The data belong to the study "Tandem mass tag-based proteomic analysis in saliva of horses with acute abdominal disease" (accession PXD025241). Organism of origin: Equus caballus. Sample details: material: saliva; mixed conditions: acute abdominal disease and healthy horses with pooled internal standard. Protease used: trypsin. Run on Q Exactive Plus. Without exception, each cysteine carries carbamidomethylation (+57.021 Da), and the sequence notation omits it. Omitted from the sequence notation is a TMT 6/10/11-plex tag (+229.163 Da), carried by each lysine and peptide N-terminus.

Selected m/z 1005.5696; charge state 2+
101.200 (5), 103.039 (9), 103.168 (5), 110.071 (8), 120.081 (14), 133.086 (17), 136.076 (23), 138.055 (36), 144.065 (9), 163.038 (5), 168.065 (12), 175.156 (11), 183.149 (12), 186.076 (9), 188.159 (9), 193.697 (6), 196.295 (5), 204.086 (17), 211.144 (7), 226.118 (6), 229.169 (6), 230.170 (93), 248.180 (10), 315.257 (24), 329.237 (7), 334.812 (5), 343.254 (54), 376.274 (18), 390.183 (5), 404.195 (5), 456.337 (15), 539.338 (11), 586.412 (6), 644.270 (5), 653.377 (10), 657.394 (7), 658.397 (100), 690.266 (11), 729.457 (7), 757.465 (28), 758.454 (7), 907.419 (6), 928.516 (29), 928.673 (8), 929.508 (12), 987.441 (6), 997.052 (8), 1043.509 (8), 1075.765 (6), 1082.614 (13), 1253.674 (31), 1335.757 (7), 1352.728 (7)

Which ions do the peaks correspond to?
| m/z | ion |
|---|---|
| 658.40 | b4+ |
| 230.17 | intact tag |
| 343.25 | b1+ |
| 1253.67 | y9+ |
| 928.52 | y6+ |
| 757.47 | b5+ |
| 315.26 | a1+ |
| 136.08 | imm(Y) |
| 376.27 | y1+ |
| 456.34 | b2+ |
| 120.08 | imm(F) |
| 1082.61 | b8+ |
| 183.15 | int PI-CO |
| 539.34 | y2+ |
| 653.38 | y3+ |
| 997.05 | precursor-NH3++ |
| 211.14 | int PI |
| 1352.73 | y10+ |

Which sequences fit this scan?
LLSDVPIDGAFNYK [very high]

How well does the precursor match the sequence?
+0.4 ppm, based on a calculated m/z of 1005.5692.

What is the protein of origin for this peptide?
Prolactin-inducible protein homolog (PIP, F6V6R7), residues 72 to 85.

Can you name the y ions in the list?
y1, y2, y3, y6, y9 and y10.